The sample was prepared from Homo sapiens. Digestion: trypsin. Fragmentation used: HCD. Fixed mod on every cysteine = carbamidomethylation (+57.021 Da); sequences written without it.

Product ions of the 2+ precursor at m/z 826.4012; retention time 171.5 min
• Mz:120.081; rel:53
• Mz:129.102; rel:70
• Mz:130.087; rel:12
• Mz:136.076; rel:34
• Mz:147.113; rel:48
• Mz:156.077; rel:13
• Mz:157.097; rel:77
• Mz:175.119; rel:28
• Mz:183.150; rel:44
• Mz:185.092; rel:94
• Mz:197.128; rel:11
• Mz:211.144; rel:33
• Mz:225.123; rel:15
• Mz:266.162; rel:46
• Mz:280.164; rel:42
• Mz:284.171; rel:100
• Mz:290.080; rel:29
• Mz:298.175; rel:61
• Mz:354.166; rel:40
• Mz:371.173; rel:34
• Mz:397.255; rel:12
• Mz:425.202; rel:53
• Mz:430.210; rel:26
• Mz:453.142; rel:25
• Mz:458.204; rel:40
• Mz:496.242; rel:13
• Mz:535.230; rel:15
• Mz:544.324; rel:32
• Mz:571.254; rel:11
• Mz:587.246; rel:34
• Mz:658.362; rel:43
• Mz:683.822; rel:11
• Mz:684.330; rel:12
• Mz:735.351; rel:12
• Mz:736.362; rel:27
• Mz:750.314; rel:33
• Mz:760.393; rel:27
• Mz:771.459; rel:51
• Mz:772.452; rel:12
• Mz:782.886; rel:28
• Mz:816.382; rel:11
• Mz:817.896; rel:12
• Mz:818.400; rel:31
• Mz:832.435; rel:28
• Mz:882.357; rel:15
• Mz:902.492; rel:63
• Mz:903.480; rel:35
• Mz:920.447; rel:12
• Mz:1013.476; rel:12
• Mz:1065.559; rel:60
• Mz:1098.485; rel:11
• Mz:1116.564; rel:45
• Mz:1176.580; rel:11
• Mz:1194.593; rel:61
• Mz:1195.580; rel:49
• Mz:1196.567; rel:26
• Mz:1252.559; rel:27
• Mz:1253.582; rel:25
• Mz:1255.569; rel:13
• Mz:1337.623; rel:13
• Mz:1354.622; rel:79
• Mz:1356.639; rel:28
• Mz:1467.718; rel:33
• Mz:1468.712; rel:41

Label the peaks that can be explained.
y1 +K 147.11, y2 +H 284.17, y3 +I 397.26, y4 +F 544.32, y5 +N 658.36, y6 +I 771.46, y7 +M 902.49, y8 +Y 1065.56, y9 +E 1194.59, y10 +C 1354.62, y11 +L 1467.72, y12++ +P 782.89, b2 +SP 185.09, b3 +L 298.18, b4 +C 458.20, b5 +E 587.25, b6 +Y 750.31, y1-H2O 129.10, y1-NH3 130.09, y2-H2O 266.16, y9-H2O 1176.58, b3-H2O 280.16, a2 157.10, a4 430.21, parent-NH3++ 817.90, PL-CO internal 183.15, PL internal 211.14, CE internal 290.08, PLC internal 371.17, CEY internal 453.14, imm F 120.08, imm Y 136.08, y11 isotope 1468.71

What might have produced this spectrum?
SPLCEYMINFIHK [99%]

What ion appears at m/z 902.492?
The annotation at m/z 902.492 is y7, which stands for the last 7 residues (MINFIHK), charge 1+.

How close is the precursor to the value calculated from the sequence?
Against the calculated m/z of 826.4022, the error is -1.2 ppm.